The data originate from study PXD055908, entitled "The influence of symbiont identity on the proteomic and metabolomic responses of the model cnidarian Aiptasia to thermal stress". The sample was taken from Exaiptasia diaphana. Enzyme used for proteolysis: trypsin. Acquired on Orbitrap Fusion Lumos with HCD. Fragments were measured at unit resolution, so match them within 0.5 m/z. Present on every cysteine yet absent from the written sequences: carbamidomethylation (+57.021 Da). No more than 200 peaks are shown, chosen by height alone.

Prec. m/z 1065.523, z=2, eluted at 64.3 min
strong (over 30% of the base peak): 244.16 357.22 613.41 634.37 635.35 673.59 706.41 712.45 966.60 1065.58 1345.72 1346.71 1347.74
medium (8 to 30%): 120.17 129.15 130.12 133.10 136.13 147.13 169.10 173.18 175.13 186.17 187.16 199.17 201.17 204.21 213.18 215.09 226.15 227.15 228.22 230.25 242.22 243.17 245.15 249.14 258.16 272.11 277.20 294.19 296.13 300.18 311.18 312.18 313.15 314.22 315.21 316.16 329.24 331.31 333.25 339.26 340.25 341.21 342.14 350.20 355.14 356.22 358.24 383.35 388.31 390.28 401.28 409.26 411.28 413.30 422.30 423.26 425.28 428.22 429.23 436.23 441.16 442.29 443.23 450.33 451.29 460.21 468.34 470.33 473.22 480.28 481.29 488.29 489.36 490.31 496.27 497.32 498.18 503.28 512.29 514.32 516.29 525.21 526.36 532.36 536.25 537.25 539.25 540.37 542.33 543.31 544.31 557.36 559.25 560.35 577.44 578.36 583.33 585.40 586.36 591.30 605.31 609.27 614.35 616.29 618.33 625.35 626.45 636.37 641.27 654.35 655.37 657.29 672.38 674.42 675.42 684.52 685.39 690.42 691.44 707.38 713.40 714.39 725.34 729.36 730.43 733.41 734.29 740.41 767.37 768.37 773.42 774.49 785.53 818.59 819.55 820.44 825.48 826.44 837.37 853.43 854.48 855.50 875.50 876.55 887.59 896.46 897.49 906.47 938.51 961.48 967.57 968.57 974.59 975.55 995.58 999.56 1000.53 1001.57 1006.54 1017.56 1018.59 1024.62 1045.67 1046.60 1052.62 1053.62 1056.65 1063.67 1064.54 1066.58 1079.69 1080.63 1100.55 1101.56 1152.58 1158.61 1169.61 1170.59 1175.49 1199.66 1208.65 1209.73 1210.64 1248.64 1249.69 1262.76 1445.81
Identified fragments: 147.13 [y1 +K], 436.23 [y3 +CE], 537.25 [y4 +T], 634.37 [y5 +P], 733.41 [y6 +V], 896.46 [y7 +Y], 995.58 [y8 +V], 1052.62 [y9 +G], 1248.64 [y11 +PV], 1345.72 [y12 +P], 673.59 [y12^2+], 244.16 [b2 +DQ], 357.22 [b3 +L], 428.22 [b4 +A], 543.31 [b5 +D], 672.38 [b6 +E], 785.53 [b7 +L], 129.15 [y1-H2O], 226.15 [b2-H2O], 227.15 [b2-NH3], 339.26 [b3-H2O], 411.28 [b4-NH3], 654.35 [b6-H2O], 655.37 [b6-NH3], 767.37 [b7-H2O], 768.37 [b7-NH3], 961.48 [b9-H2O], 329.24 [a3], 854.48 [a8], 1056.65 [p-H2O^2+], 136.13 [Imm-Y], 635.35 [y5 iso1], 734.29 [y6 iso1], 897.49 [y7 iso1], 1053.62 [y9 iso1], 1249.69 [y11 iso1], 1346.71 [y12 iso1]
Rank 1: DQLADELPPVGVYVPTCEK [very strong]
Calculated mass: 2129.0351 Da
Share of listed intensity explained: 29%
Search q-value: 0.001
Protein: Uncharacterized protein (A0A913YQH4)
Neutral mass: 2129.031 Da
Order taken from the database: D1-Q2, P9-V10, C17-E18